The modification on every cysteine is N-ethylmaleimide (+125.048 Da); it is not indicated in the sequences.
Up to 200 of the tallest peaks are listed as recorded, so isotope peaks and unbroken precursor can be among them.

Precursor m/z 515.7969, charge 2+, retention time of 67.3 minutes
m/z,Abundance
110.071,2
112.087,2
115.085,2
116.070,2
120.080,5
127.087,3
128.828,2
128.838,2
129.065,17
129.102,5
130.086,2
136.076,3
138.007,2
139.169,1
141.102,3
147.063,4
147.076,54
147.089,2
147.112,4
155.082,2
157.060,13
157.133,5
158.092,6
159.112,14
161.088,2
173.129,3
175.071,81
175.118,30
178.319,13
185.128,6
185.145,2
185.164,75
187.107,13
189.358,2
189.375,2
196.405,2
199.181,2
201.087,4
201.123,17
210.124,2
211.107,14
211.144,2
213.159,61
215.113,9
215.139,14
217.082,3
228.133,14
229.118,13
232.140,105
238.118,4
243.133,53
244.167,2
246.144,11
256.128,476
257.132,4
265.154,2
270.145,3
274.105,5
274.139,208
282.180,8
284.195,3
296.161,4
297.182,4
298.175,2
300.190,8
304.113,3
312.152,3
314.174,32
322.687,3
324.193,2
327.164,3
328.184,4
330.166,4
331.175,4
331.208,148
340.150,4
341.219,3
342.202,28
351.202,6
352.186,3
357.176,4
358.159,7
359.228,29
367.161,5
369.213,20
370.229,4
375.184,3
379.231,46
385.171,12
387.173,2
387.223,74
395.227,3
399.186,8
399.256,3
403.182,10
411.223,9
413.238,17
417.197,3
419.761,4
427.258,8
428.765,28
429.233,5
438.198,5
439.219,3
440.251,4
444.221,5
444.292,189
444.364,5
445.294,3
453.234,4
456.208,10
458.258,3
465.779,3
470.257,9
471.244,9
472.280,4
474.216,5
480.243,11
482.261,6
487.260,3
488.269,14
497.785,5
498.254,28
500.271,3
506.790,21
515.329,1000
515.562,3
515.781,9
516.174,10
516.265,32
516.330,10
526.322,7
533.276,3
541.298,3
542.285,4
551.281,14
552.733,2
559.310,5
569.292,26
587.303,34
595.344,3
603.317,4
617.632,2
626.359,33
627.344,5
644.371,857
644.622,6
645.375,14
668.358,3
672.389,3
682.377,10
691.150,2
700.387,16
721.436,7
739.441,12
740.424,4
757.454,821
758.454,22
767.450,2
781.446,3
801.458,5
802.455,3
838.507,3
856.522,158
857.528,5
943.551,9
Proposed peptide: SSVLEAIVGR
Confidence: 99%
PTMs: none; Chemical formula: C44H79N13O15; Calculated mass: 1029.5819 Da; Share of listed intensity explained: 72%; Cleavages seen: 8 of 9; Residues whose order the peaks leave open: E5-A6
What each peak is:
- y1, 175.118
- y2, 232.140
- y3, 331.208
- y4, 444.292
- y6, 644.371
- y6++, 322.687
- y7, 757.454
- y7++, 379.231
- y8, 856.522
- y8++, 428.765
- y9, 943.551
- y9++, 472.280
- b2, 175.071
- b3, 274.139
- b4, 387.223
- b6, 587.303
- b7, 700.387
- y1-NH3, 158.092
- y2-NH3, 215.113
- y6-H2O, 626.359
- y6-NH3, 627.344
- y6-NH3++, 314.174
- y7-H2O, 739.441
- y7-NH3, 740.424
- y7-H2O++, 370.229
- y8-H2O, 838.507
- y8-H2O++, 419.761
- b2-H2O, 157.060
- b3-H2O, 256.128
- b4-H2O, 369.213
- b5-H2O, 498.254
- b6-H2O, 569.292
- b7-H2O, 682.377
- b8-H2O, 781.446
- a2, 147.076
- a3, 246.144
- a4, 359.228
- a6, 559.310
- a7, 672.389
- prec-H2O++, 506.790
- internal AI-CO, 157.133
- internal SV-CO, 159.112
- internal AI, 185.128
- internal VL-CO, 185.164
- internal SV, 187.107
- internal EA, 201.087
- internal VL, 213.159
- internal LE-CO, 215.139
- internal LE, 243.133
- internal SVL-H2O, 282.180
- internal AIV, 284.195
- internal SVL, 300.190
- internal VLE-H2O, 324.193
- internal AIVG, 341.219
- internal VLE, 342.202
- internal VLEA, 413.238
- internal SVLE, 429.233
- R-NH3 immonium, 112.087
- b3-H2O iso1, 257.132
- y4 iso1, 445.294
- y6 iso1, 645.375
- y7 iso1, 758.454
- y8 iso1, 857.528

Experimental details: The study covers Yarrowia lipolytica and Rhodotorula toruloides. Conditions of this sample: strain: IFO0880; material: cells; method: label-free data-dependent acquisition, Orbitrap Fusion Lumos. Proteins were proteolysed with trypsin. Tandem mass spectra were obtained by HCD.